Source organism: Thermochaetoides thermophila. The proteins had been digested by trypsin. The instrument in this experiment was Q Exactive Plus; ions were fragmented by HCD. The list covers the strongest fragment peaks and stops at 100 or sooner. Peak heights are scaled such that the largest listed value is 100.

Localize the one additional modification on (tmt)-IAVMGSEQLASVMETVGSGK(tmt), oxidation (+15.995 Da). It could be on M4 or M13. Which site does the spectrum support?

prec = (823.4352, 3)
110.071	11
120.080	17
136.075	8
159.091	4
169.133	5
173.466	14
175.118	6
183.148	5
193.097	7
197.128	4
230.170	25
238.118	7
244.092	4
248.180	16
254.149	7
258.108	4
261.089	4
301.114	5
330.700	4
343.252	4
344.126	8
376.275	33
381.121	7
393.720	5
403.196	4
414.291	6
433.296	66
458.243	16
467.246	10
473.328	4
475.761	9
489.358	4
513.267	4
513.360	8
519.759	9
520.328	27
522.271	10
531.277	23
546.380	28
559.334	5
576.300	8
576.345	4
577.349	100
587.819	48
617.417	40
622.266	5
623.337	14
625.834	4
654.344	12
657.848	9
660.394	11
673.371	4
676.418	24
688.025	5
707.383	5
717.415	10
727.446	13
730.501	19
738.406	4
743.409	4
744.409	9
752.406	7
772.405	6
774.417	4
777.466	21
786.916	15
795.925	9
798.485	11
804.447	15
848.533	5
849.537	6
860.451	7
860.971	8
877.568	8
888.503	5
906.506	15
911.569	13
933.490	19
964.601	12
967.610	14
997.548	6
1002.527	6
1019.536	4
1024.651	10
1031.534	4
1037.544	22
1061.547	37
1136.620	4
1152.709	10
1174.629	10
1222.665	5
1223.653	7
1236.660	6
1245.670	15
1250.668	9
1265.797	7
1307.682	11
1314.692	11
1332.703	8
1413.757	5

Modification site M4, peptide (tmt)-IAVM(ox)GSEQLASVMETVGSGK(tmt). The fragment evidence, b7 at 933.490, y8 at 1037.544 and b8 at 1061.547, agrees with M4 but not with M13.

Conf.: 90%
Ions assigned:
376.275	y1
433.296	y2
520.328	y3
577.349	y4
676.418	y5
777.466	y6
906.506	y7
1037.544	y8
1136.620	y9
1223.653	y10
343.252	b1
414.291	b2
513.360	b3
660.394	b4
717.415	b5
804.447	b6
933.490	b7
1061.547	b8
1174.629	b9
1245.670	b10
1332.703	b11
559.334	y4-H2O
888.503	y7-H2O
1019.536	y8-H2O
997.548	b8-CH4SO
1314.692	b11-H2O
1413.757	b12-H2O
258.108	int(EQ)
261.089	int(ME)
230.170	intact tag